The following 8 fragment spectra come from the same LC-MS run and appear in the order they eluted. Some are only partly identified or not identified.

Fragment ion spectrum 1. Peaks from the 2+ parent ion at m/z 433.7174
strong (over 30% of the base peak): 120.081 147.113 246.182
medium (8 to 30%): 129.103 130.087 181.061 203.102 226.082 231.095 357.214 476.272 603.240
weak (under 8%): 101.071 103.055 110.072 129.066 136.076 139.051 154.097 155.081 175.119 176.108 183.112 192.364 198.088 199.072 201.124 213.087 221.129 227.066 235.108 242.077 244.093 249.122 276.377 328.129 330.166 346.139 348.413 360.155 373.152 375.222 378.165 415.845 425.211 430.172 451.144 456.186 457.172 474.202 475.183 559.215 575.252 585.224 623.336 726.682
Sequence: QDFTEVK (fairly confident)
Fragment ions:
| m/z | ion |
|---|---|
| 101.071 | a1+ |
| 120.081 | imm(F) |
| 129.103 | y1-H2O+ |
| 130.087 | y1-NH3+ |
| 147.113 | y1+ |
| 221.129 | FT-CO internal |
| 226.082 | b2-H2O+ |
| 227.066 | b2-NH3+ |
| 244.093 | b2+ |
| 246.182 | y2+ |
| 249.122 | FT internal |
| 330.166 | TEV internal |
| 357.214 | y3-H2O+ |
| 360.155 | FTE-H2O internal |
| 373.152 | b3-H2O+ |
| 375.222 | y3+ |
| 378.165 | FTE internal |
| 474.202 | b4-H2O+ |
| 475.183 | b4-NH3+ |
| 476.272 | y4+ |
| 603.240 | b5-H2O+ |
| 623.336 | y5+ |

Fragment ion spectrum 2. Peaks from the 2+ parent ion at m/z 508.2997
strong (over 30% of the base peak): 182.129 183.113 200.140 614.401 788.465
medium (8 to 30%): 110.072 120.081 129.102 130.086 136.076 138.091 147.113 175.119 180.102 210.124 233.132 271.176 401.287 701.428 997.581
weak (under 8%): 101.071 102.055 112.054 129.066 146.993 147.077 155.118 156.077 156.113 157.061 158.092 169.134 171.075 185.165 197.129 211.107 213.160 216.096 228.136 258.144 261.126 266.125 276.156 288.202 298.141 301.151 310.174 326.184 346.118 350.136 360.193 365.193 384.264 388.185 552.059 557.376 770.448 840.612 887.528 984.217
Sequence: GAVRDKIEK (doubtful)
Fragment ions:
| m/z | ion |
|---|---|
| 101.071 | a2+ |
| 102.055 | imm(E) |
| 129.066 | b2+ |
| 129.102 | y1-H2O+ |
| 130.086 | y1-NH3+ |
| 147.113 | y1+ |
| 200.140 | a3+ |
| 210.124 | b3-H2O+ |
| 228.136 | b3+ |
| 258.144 | y2-H2O+ |
| 276.156 | y2+ |
| 770.448 | y6-H2O+ |
| 788.465 | y6+ |
| 887.528 | y7+ |

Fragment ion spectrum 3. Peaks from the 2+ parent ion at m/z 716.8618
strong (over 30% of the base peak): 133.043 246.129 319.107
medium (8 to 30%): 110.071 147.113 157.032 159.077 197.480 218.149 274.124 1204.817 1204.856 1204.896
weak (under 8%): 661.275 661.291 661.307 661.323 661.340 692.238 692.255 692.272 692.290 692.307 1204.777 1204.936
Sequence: SAC[+57.0215]IIVQNAEEAK (leaning)
Fragment ions:
| m/z | ion |
|---|---|
| 133.043 | imm(C(cam)) |
| 147.113 | y1+ |
| 159.077 | b2+ |
| 218.149 | y2+ |
| 319.107 | b3+ |
| 661.307 | y6+ |

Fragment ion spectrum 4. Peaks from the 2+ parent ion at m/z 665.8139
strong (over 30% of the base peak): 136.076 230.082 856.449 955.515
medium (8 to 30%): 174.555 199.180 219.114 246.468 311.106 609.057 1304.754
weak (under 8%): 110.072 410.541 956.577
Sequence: unknown

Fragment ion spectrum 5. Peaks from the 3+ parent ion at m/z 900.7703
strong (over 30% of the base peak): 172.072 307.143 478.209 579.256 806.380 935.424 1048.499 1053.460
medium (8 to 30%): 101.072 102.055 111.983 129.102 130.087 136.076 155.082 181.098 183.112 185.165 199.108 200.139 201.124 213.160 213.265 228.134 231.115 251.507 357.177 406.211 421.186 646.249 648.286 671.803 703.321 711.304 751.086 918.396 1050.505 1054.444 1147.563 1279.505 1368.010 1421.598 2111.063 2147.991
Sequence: no peptide assigned
Several fragments fit a peptide of similar m/z: GNVM[+15.9949]LAHNAENQGSLVIENLTGNC[+57.0215]K (3+, m/z 900.44): b2+ 172.072, y2+ 307.143, y3+ 421.186, y4+ 478.209, y5+ 579.256, y7+ 806.380, y8+ 935.424

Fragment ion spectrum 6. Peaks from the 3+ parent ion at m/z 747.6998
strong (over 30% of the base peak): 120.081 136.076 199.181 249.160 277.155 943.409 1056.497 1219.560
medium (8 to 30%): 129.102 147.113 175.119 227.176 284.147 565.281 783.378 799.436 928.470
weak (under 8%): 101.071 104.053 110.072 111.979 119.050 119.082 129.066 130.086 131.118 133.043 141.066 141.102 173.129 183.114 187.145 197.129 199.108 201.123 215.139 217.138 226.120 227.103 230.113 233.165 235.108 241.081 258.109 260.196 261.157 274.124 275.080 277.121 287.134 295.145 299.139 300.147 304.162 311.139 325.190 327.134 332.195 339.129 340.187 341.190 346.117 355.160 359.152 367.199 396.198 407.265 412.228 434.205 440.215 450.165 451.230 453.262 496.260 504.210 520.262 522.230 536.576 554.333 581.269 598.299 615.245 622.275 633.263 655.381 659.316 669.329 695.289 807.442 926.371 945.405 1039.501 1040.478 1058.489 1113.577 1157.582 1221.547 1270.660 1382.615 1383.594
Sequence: unassigned
Several fragments fit a peptide of similar m/z: IYYIC[+57.0215]NAFFER (2+, m/z 748.36): y1+ 175.119, b2+ 277.155, y2+ 304.162, b3+ 440.215, y3+ 451.230, y4+ 598.299, y6+ 783.378, y7+ 943.409, y8+ 1056.497, y9+ 1219.560, y10+ 1382.615

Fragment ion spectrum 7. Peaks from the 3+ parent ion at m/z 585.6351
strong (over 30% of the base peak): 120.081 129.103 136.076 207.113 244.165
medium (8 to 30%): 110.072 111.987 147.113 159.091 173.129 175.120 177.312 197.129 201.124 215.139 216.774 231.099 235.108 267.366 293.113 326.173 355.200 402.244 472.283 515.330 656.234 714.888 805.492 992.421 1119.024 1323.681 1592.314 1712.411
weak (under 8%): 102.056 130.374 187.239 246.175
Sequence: no confident match

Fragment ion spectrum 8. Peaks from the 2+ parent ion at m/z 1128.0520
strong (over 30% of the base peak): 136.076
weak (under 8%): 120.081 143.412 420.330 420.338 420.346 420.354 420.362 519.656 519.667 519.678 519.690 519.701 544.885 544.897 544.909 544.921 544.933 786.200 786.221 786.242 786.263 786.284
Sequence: unidentified

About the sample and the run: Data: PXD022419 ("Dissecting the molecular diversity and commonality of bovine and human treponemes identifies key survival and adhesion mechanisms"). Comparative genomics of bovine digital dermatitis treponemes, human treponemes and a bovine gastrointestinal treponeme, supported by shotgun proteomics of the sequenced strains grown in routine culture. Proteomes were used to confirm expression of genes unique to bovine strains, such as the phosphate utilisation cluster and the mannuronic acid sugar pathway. Experimental condition: organism: Treponema pedis; material: cell pellet. Proteins were digested with trypsin. MS/MS acquired on Q Exactive.